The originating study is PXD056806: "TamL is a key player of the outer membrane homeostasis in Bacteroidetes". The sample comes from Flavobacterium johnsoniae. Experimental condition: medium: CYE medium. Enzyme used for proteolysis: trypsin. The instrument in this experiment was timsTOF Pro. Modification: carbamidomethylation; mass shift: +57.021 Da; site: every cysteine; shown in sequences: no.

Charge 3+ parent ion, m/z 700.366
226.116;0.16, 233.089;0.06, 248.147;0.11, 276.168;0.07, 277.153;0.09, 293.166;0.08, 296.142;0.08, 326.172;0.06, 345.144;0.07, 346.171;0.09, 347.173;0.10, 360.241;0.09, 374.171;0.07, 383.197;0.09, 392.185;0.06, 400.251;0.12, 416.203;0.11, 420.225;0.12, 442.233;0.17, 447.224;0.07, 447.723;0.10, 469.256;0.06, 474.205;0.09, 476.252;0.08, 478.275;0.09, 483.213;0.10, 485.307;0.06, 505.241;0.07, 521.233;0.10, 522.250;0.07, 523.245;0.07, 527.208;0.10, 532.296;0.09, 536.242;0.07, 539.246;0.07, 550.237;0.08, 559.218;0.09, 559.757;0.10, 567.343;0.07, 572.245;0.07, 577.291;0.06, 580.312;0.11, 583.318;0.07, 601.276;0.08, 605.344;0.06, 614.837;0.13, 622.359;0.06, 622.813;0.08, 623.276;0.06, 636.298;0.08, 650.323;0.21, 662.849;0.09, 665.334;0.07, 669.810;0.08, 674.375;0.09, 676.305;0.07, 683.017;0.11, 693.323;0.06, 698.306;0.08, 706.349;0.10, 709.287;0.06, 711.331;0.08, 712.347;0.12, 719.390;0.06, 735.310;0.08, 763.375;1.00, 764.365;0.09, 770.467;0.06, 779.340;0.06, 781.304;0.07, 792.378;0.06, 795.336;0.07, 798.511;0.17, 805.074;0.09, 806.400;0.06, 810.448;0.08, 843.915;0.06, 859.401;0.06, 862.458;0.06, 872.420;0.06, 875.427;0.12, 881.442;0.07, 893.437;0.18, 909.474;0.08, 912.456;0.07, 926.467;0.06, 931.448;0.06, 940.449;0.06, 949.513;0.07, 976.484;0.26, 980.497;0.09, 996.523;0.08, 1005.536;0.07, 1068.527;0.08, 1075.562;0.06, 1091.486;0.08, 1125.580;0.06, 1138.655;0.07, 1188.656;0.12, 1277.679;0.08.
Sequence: EVYFATISIVNVGGPQNYK, probability 0.99
Theoretical neutral mass: 2098.0735 Da | Matched intensity: 24% | Bonds covered: 9 of 18 | Protein match: DUF3221 domain-containing protein (SAMN05444388_11147, A0A1M5TA85) | Species: Flavobacterium johnsoniae | Neutral mass: 2098.076 Da | Order not shown by the fragments: E1-Y3, A5-T6, I7-S8, G14-K19
Peak labels: y7 763.38; y9 976.48; b8-H2O 893.44; y11 1188.66; b4-H2O 521.23; y6 706.35; b6 711.33; b3-H2O 374.17; b4 539.25; b3 392.19; b6-H2O 693.32; b7-H2O 806.40; y8 862.46; y10 1075.56